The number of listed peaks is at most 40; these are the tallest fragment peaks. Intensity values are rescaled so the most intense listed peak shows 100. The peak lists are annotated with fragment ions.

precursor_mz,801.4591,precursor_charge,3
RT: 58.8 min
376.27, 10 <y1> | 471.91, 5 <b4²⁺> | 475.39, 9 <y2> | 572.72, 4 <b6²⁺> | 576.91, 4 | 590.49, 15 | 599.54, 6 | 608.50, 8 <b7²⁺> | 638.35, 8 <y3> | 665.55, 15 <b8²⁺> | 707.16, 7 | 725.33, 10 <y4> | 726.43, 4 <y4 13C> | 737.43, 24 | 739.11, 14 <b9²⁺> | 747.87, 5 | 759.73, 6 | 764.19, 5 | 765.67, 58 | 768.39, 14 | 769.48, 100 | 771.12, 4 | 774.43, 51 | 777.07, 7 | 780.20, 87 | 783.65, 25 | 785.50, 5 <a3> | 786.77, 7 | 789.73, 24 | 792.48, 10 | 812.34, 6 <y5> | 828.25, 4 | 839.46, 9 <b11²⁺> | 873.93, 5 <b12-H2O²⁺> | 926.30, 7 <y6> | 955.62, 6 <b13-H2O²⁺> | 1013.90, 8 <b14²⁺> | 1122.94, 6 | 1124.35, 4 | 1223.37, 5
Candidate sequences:
  [TMT6plex]-K[TMT6plex]LIETTANM[Oxidation]NSSYVK[TMT6plex] [secure, 99%]
Modified residues: a TMT 6/10/11-plex tag on the N-terminus, a TMT 6/10/11-plex tag on K1, oxidation on M9 and a TMT 6/10/11-plex tag on K15; Precursor mass error: +2.5 ppm; Matched intensity: 22%; Backbone bonds with an ion: 10 of 14

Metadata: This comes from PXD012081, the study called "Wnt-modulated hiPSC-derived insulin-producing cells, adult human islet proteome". The sample originates from Homo sapiens. Sample conditions: run type: fraction series; material: hiPSC-derived pancreatic endocrine cells and adult pancreatic islets (mixed in TMT pool); extract: basic pH reversed-phase peptide fraction. The peptides come from proteins digested with trypsin. Spectra were recorded on Orbitrap Fusion using CID fragmentation. The fragment scans are low resolution (about ±0.5 m/z).